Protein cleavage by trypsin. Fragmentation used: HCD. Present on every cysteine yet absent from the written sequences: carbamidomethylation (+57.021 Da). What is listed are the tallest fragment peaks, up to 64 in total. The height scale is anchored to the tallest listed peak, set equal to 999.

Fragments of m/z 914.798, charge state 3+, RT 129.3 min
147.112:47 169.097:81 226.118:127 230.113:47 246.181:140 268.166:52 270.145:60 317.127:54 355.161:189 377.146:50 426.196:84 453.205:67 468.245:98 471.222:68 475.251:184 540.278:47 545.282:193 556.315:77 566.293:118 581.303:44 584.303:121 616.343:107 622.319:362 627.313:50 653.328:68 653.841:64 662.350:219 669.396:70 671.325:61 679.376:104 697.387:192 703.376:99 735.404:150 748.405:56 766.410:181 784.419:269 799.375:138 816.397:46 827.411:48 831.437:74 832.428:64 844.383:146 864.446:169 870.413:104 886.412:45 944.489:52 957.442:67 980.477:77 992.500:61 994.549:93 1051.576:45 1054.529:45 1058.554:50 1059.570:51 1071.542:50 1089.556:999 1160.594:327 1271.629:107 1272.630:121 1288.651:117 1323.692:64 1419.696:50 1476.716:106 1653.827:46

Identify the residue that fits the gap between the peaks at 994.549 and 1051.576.
The gap amounts to 57.027; the matching residue is glycine (G) at residue mass 57.021.

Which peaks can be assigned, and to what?
147.112 y1 +K, 246.181 y2 +V, 475.251 y5 +GGD, 622.319 y6 +F, 735.404 y7 +I, 864.446 y8 +E, 992.500 y9 +Q, 1089.556 y10 +P, 545.282 y10 2+, 1160.594 y11 +A, 1288.651 y12 +Q, 1419.696 y13 +M, 1476.716 y14 +G, 169.097 b2 +PA, 270.145 b3 +T, 471.222 b6 +GGS, 584.303 b7 +L, 697.387 b8 +L, 784.419 b9 +S, 994.549 b11 +PL, 1051.576 b12 +G, 1323.692 b15 +SQG, 1653.827 b18 +MQA, 1071.542 y10-H2O, 1271.629 y12-NH3, 453.205 b6-H2O, 566.293 b7-H2O, 679.376 b8-H2O, 766.410 b9-H2O, 669.396 a8, 226.118 internal PQ, 230.113 internal ATG, 268.166 internal PLG, 317.127 internal QGM, 355.161 internal PQE, 377.146 internal FGGD, 426.196 internal APQE, 468.245 internal PQEI, 540.278 internal PLGSQG, 1272.630 y12-NH3 13C

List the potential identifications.
PATGGSLLSPLGSQGMQAPQEIFGGDVK (99%)

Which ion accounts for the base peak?
m/z 1089.556, ion y10, the last 10 residues (PQEIFGGDVK), charge 1+.

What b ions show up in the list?
b2, b3, b6, b7, b8, b9, b11, b12, b15 and b18.

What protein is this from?
Type II secretion system protein GspD (B9G79_10885, A0A1Z3N9B1, Bdellovibrio bacteriovorus), residues 392 to 419.

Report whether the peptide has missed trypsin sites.
Count: 0.